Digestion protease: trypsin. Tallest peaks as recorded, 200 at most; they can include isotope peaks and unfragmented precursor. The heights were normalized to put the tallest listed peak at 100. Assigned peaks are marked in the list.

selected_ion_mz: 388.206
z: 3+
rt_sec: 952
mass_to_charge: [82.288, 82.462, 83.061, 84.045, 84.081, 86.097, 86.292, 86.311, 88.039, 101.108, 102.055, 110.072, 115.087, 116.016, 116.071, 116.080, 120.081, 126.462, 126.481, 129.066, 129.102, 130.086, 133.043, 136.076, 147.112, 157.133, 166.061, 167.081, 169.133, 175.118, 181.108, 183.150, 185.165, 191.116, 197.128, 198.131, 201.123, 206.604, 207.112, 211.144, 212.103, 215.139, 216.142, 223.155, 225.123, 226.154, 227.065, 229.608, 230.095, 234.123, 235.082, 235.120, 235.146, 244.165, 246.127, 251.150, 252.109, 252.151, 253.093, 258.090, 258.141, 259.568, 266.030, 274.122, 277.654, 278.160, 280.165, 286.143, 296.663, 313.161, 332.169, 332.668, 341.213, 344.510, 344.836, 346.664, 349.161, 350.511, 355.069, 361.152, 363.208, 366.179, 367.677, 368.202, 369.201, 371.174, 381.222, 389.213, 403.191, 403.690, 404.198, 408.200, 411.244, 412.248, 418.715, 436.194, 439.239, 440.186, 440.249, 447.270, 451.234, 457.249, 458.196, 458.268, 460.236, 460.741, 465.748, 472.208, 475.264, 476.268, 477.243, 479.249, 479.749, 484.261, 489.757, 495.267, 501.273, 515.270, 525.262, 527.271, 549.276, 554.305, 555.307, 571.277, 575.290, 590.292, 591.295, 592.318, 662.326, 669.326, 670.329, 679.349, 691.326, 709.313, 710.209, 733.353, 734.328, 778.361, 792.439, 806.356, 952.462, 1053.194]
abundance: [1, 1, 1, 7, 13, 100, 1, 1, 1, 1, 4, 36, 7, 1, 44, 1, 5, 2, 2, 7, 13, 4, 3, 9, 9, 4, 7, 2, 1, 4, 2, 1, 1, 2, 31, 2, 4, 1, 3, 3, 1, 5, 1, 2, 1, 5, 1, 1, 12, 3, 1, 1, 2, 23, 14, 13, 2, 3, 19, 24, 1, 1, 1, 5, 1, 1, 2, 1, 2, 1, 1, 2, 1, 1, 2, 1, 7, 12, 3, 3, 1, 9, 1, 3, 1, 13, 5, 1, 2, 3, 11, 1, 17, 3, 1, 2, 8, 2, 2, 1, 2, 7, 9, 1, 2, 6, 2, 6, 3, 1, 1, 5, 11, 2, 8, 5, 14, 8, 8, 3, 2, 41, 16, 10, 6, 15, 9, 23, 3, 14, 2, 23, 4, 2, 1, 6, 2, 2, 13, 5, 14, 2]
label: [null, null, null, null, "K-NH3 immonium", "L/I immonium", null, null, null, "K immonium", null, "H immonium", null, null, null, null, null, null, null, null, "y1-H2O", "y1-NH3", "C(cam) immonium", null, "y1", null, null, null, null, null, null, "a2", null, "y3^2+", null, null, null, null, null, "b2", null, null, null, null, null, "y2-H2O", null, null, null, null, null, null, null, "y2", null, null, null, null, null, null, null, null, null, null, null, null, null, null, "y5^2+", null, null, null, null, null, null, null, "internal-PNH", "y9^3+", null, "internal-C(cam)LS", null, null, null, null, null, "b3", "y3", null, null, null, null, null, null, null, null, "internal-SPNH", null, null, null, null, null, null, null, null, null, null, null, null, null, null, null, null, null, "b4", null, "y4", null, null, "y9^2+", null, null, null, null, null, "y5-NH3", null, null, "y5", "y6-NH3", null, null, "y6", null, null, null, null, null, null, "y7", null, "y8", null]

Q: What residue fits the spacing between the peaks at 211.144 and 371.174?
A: The gap amounts to 160.030; the matching residue is cysteine (C) with carbamidomethylation at residue mass 160.031.

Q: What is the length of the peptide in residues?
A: 10 amino acid residues.

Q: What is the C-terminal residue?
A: Lysine [K].

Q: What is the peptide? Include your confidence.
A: IPC(cam)LSPNHPK (prob. 99%)